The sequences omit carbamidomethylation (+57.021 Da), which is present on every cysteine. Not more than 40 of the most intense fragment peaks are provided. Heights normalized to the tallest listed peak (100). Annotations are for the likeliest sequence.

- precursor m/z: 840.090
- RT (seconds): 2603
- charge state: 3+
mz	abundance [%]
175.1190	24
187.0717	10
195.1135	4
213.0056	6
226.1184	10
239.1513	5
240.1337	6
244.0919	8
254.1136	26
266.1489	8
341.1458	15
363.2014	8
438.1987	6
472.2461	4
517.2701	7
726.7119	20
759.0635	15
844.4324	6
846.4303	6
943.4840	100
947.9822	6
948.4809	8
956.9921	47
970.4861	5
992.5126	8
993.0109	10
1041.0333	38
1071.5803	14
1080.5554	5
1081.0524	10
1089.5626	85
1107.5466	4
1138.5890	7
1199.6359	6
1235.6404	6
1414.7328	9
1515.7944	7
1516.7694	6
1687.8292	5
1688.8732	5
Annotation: 175.1190 (y(1) +R) | 517.2701 (y(4) +NID) | 846.4303 (y(7) +SLE) | 943.4840 (y(8) +P) | 472.2461 (y(8)^2) | 1071.5803 (y(9) +K) | 1199.6359 (y(10) +Q) | 1414.7328 (y(12) +SQ) | 1515.7944 (y(13) +T) | 844.4324 (y(15)^2 +TA) | 956.9921 (y(17)^2 +PQ) | 992.5126 (y(18)^2 +A) | 1041.0333 (y(19)^2 +P) | 1089.5626 (y(20)^2 +P) | 759.0635 (y(21)^3 +P) | 187.0717 (b(2) +DA) | 244.0919 (b(3) +G) | 341.1458 (b(4) +P) | 438.1987 (b(5) +P) | 947.9822 (y(17)-H2O^2) | 948.4809 (y(17)-NH3^2) | 1080.5554 (y(20)-H2O^2) | 1081.0524 (y(20)-NH3^2) | 195.1135 (internal-PP) | 226.1184 (internal-PQ) | 266.1489 (internal-PPA) | 363.2014 (internal-PPPA) | 993.0109 (y(18)^2 13C)
Top hit: DAGPPPAPQTATSQQKPSLENIDR
Match probability: 99%
Theoretical neutral mass: 2517.2459 Da; Bonds covered: 15 of 23; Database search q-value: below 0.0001; Organism: Dreissena polymorpha; Residues the ladder does not order: D1-A2, P8-Q9, T10-A11, S13-Q14, S18-E20, N21-D23

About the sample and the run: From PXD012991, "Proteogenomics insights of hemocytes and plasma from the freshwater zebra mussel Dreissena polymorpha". The sample was sourced from Dreissena polymorpha. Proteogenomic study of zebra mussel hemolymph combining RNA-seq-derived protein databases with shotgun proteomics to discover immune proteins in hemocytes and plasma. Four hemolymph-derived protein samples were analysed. Proteins were cut into peptides with trypsin. Spectra from Q Exactive.